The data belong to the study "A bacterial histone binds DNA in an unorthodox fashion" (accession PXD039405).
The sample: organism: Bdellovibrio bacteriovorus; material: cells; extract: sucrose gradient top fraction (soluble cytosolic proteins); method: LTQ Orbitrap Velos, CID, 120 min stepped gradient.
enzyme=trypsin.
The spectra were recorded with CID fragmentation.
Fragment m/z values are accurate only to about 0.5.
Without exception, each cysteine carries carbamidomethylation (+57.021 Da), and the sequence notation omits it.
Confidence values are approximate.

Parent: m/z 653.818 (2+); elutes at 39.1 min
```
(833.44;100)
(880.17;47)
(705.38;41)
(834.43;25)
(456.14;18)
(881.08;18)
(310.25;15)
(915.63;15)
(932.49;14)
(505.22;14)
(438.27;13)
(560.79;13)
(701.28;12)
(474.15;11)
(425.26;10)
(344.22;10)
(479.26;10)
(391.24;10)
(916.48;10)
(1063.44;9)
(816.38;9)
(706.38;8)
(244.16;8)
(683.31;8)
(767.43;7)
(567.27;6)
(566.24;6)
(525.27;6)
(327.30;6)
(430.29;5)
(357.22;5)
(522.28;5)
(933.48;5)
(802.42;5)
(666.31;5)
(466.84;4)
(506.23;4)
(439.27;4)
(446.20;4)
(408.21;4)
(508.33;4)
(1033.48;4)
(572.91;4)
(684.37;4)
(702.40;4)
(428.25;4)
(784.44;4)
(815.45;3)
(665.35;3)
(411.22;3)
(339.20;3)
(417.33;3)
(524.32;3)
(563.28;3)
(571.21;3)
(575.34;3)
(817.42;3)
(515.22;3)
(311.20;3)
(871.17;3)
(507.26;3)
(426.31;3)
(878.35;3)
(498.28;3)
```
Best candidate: GESTVQVTNM(+15.99)PK 99%
Cleavages seen: 9 of 11; Protein: Peptidase C1A papain C-terminal domain-containing protein (B9G79_17825, A0A1Z3NCY1); Protein positions: 39-50; Measured neutral mass: 1305.621 Da
Annotated peaks:
y2: 244.16
y3: 391.24
y4: 505.22
y6: 705.38
y7: 833.44
y8: 932.49
y8²⁺: 466.84
y9: 1033.48
y10²⁺: 560.79
b5: 474.15
b7: 701.28
b8: 802.42
b9: 916.48
b10: 1063.44
y6-H2O²⁺: 344.22
y7-H2O: 815.45
y7-NH3: 816.38
b4-H2O: 357.22
b5-H2O: 456.14
b7-H2O: 683.31
b8-H2O: 784.44
a5: 446.20
y4 13C: 506.23
b7 13C: 702.40
y6 13C: 706.38
y7-NH3 13C: 817.42
y7 13C: 834.43
y8 13C: 933.48